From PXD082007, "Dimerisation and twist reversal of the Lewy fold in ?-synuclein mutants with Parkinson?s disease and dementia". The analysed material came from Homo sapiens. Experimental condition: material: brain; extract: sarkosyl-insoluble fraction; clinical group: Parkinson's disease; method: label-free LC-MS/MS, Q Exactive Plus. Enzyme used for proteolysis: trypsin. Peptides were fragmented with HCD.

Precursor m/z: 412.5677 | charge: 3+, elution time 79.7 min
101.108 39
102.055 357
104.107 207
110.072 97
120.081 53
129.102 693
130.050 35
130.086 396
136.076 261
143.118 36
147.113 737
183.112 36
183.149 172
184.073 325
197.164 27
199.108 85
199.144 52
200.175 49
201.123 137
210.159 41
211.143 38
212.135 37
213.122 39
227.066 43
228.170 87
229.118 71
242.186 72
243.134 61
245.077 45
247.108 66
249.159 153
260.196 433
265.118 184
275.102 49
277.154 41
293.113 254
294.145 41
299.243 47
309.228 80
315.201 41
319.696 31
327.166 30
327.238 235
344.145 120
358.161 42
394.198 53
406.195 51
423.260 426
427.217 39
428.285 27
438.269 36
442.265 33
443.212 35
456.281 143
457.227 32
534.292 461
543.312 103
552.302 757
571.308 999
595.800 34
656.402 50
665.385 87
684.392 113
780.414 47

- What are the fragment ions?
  {"147.113": "y1", "260.196": "y2", "423.260": "y3", "212.135": "y3^2+", "552.302": "y4", "665.385": "y5", "780.414": "y6", "228.170": "b2", "327.238": "b3", "456.281": "b4", "571.308": "b5", "684.392": "b6", "129.102": "y1-18", "130.086": "y1-17", "242.186": "y2-18", "534.292": "y4-18", "210.159": "b2-18", "211.143": "b2-17", "309.228": "b3-18", "438.269": "b4-18", "277.154": "b5-18^2+", "101.108": "a1", "200.175": "a2", "299.243": "a3", "428.285": "a4", "543.312": "a5", "656.402": "a6", "199.144": "int(VV)", "201.123": "int(VE-28)", "227.066": "int(ED-18)", "229.118": "int(VE)", "243.134": "int(IE)", "245.077": "int(ED)", "265.118": "int(EY-28)", "275.102": "int(EY-18)", "293.113": "int(EY)", "344.145": "int(VED)", "358.161": "int(EDI)", "406.195": "int(IEY)", "443.212": "int(VVED)", "457.227": "int(VEDI)", "102.055": "imm E", "136.076": "imm Y"}

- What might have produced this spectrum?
  KVVEDIEYLK
Posterior probability: 99%

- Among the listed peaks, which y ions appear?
  y1, y2, y3, y4, y5 and y6.

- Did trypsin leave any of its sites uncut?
  The number of missed sites is 1: after K1.